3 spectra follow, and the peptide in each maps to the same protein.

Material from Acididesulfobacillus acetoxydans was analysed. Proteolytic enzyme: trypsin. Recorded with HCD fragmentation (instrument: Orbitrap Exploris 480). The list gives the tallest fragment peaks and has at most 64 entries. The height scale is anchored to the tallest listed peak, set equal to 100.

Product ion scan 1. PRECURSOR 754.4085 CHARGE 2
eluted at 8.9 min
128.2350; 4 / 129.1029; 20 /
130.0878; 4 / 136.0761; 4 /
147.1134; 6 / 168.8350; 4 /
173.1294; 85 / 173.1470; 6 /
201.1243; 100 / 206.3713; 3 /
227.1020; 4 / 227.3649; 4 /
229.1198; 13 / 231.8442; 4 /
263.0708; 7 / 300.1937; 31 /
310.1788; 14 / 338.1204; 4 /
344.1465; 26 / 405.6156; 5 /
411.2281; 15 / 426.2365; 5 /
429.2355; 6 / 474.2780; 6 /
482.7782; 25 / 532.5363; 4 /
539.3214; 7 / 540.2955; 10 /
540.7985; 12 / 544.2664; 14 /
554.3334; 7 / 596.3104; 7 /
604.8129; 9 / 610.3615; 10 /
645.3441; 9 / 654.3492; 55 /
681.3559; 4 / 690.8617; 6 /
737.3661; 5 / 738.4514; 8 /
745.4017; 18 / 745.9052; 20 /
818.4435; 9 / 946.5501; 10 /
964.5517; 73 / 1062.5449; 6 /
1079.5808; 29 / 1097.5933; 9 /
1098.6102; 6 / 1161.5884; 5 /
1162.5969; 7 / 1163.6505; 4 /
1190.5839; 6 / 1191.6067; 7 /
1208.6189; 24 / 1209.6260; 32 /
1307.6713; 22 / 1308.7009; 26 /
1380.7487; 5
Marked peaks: 147.1134 -> y1 +K, 310.1788 -> y2 +Y, 411.2281 -> y3 +T, 539.3214 -> y4 +K, 610.3615 -> y5 +A, 738.4514 -> y6 +K, 964.5517 -> y8 +PE, 482.7782 -> y8 2+, 1079.5808 -> y9 +D, 540.2955 -> y9 2+, 1208.6189 -> y10 +E, 604.8129 -> y10 2+, 1307.6713 -> y11 +V, 654.3492 -> y11 2+, 201.1243 -> b2 +SI, 300.1937 -> b3 +V, 429.2355 -> b4 +E, 544.2664 -> b5 +D, 1097.5933 -> b10, 681.3559 -> b12 2+ +TY, 129.1029 -> y1-H2O, 130.0878 -> y1-NH3, 946.5501 -> y8-H2O, 1062.5449 -> y9-NH3, 1191.6067 -> y10-NH3, 596.3104 -> y10-NH3 2+, 645.3441 -> y11-H2O 2+, 173.1294 -> a2, 745.4017 -> parent-H2O 2+, 745.9052 -> parent-NH3 2+, 227.1020 -> int. PE, 229.1198 -> int. VE, 344.1465 -> int. VED, 426.2365 -> int. PEKA, 554.3334 -> int. PEKAK, 136.0761 -> imm Y, 540.7985 -> y9 2+ isotope, 1209.6260 -> y10 isotope
Best candidate: SIVEDPEKAKTYK, 99%

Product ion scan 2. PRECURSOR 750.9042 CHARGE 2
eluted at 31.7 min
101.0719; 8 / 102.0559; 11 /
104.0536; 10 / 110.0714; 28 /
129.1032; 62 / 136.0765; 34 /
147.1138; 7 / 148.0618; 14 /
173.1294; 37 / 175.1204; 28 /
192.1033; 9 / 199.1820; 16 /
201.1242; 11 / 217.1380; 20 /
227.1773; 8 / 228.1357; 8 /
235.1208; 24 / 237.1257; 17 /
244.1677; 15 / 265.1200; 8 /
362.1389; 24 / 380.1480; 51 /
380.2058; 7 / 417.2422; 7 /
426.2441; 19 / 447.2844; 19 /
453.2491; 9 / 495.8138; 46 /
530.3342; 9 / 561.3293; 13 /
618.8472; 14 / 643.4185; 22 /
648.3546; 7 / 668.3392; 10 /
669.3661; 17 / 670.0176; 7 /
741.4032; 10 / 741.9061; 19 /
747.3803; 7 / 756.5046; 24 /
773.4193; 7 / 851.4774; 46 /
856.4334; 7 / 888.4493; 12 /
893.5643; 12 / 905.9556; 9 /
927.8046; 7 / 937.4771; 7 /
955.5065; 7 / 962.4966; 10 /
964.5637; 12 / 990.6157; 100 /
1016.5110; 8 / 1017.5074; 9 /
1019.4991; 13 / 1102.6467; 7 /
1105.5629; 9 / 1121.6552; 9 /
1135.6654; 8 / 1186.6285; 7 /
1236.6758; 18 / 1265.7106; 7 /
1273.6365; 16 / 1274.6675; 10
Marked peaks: 175.1204 -> y1 +R, 530.3342 -> y4 +LLE, 643.4185 -> y5 +L, 756.5046 -> y6 +L, 893.5643 -> y7 +H, 447.2844 -> y7 2+, 990.6157 -> y8 +P, 495.8138 -> y8 2+, 1121.6552 -> y9 +M, 561.3293 -> y9 2+, 1236.6758 -> y10 +D, 618.8472 -> y10 2+, 669.3661 -> y11 2+ +T, 265.1200 -> b2 +YT, 380.1480 -> b3 +D, 362.1389 -> b3-H2O, 237.1257 -> a2, 199.1820 -> int. LL-CO, 227.1773 -> int. LL, 235.1208 -> int. PH, 102.0559 -> imm E, 104.0536 -> imm M, 110.0714 -> imm H, 136.0765 -> imm Y
Best candidate: YTDMPHLLLLER, 99%

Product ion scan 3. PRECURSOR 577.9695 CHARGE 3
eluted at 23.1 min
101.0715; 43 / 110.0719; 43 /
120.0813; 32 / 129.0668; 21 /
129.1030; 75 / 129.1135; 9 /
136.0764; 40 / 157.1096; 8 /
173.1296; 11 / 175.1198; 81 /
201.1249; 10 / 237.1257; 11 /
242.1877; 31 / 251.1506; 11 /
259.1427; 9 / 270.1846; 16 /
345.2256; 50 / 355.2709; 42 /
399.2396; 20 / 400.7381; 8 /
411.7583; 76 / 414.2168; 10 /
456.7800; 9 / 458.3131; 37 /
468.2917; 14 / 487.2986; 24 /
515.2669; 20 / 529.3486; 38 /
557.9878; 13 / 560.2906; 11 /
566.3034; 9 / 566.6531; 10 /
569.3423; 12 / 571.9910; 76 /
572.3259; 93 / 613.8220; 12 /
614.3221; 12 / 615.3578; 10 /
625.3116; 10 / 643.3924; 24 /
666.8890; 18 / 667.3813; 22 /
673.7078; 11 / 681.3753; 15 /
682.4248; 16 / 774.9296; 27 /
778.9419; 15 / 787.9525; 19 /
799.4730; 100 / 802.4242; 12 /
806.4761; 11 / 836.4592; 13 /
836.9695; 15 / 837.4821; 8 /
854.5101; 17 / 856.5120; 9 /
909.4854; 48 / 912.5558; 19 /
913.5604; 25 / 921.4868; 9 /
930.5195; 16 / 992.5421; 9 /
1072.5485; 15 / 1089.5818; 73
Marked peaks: 175.1198 -> y1 +R, 345.2256 -> y3 +AV, 458.3131 -> y4 +L, 529.3486 -> y5 +A, 643.3924 -> y6 +N, 921.4868 -> y8 +DY, 1089.5818 -> y10 +PA, 613.8220 -> y11 2+ +H, 802.4242 -> y14 2+ +TYL, 129.0668 -> b2 +GA, 157.1096 -> y1-H2O, 1072.5485 -> y10-NH3, 625.3116 -> b6-H2O, 101.0715 -> a2, 414.2168 -> int. YLH, 515.2669 -> int. TYLH, 110.0719 -> imm H, 129.1135 -> imm R, 136.0764 -> imm Y, 614.3221 -> y11 2+ isotope
Best candidate: GATYLHPADYNALAVR, 99%

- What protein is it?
  nitrate reductase (quinone) (DEACI_1355, A0A8S0WF62).

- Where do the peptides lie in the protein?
  SIVEDPEKAKTYK (141-153), YTDMPHLLLLER (337-348), GATYLHPADYNALAVR (625-640).

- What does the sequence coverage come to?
  3% (41 of 1228 residues).